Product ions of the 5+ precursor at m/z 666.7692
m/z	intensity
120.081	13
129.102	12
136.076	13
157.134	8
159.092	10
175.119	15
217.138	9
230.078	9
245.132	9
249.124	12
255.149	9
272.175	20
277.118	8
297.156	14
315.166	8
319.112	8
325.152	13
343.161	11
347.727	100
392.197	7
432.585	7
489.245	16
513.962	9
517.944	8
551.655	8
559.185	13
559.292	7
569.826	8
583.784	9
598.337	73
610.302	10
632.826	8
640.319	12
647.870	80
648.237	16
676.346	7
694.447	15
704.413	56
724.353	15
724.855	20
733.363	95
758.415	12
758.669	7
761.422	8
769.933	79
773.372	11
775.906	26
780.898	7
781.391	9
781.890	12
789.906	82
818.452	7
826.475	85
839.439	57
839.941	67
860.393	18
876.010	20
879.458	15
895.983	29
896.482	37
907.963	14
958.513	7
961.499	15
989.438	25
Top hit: WLKELRDHADSNIVIMLVGNKSDLRHLR as its M+1 isotope (prob. 90%)
Modified residues: none; Formula: C146H242N46O41S; Monoisotopic mass: 3327.7986 Da; Order not shown by the fragments: W1-D10, N20-D23, L24-L27
What each peak is:
Imm-W: 159.09
y(1): 175.12
IM-28 internal: 217.14
IM internal: 245.13
a(2): 272.18
SNI-18 internal: 297.16
SNI internal: 315.17
y(5)^2+: 347.73
b(12)^3+: 489.25
y(9)^2+: 569.83
y(10)^2+: 598.34
b(10)^2+: 632.83
y(11)^2+: 647.87
b(11)^2+: 676.35
y(5): 694.45
y(12)^2+: 704.41
b(12)-18^2+: 724.35
b(12)-17^2+: 724.86
b(12)^2+: 733.36
y(13)-17^2+: 761.42
y(13)^2+: 769.93
b(13)-18^2+: 780.90
b(13)-17^2+: 781.39
b(13)-17^2+ isotope: 781.89
b(13)^2+: 789.91
y(14)^2+: 826.48
b(14)^2+: 839.44
b(14)^2+ isotope: 839.94
y(15)^2+: 876.01
b(15)^2+: 895.98
b(15)^2+ isotope: 896.48
b(16)^2+: 961.50

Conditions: The specimen is from Homo sapiens. Digest: trypsin. The fragmentation method was HCD.